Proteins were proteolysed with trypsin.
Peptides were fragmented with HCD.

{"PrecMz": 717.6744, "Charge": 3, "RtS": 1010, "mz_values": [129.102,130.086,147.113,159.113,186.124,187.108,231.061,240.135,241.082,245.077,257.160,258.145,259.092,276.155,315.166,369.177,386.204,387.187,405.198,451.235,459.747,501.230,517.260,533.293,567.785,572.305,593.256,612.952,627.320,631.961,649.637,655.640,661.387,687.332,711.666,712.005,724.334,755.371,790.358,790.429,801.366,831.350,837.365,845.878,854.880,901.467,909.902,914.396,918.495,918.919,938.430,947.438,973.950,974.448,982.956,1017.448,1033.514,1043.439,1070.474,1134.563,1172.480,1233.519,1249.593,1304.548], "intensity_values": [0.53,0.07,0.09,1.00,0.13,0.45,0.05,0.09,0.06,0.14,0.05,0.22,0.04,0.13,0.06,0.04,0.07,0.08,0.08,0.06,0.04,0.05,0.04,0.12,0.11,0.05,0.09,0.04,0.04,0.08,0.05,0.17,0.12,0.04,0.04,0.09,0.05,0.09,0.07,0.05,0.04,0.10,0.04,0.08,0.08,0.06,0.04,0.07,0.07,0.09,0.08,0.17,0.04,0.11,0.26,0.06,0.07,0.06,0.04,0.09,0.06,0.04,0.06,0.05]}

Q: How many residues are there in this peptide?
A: It contains 19 residues.

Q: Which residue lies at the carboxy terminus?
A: Residue: lysine (K).

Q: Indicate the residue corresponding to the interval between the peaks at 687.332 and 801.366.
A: That is a gap of 114.034, so it matches asparagine (N) (residue mass 114.043).

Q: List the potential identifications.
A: SVAGKEDNTDTDQEKKEEK - firm

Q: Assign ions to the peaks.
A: 129.102 is y1-H2O | 130.086 is y1-NH3 | 147.113 is y1 | 159.113 is a2 | 186.124 is GK internal | 187.108 is b2 | 240.135 is b3-H2O | 241.082 is EE-H2O internal | 245.077 is ED internal | 257.160 is AGK internal | 258.145 is b3 | 259.092 is EE internal | 276.155 is y2 | 315.166 is b4 | 386.204 is QEK internal | 387.187 is y3-H2O | 405.198 is y3 | 451.235 is y7-NH3++ | 459.747 is y7++ | 501.230 is DQEK internal | 517.260 is y8++ | 533.293 is y4 | 567.785 is y9++ | 572.305 is b6 | 631.961 is y16+++ | 655.640 is y17+++ | 661.387 is y5 | 687.332 is b7 | 711.666 is precursor-H2O+++ | 712.005 is precursor-H2O+++ isotope | 724.334 is y12-NH3++ | 790.358 is y13++ | 790.429 is y6 | 801.366 is b8 | 845.878 is y14-H2O++ | 854.880 is y14++ | 901.467 is y7-NH3 | 918.495 is y7 | 918.919 is y15++ | 938.430 is b17++ | 947.438 is y16++ | 973.950 is y17-H2O++ | 974.448 is y17-NH3++ | 982.956 is y17++ | 1017.448 is b10 | 1033.514 is y8 | 1134.563 is y9 | 1233.519 is b12 | 1249.593 is y10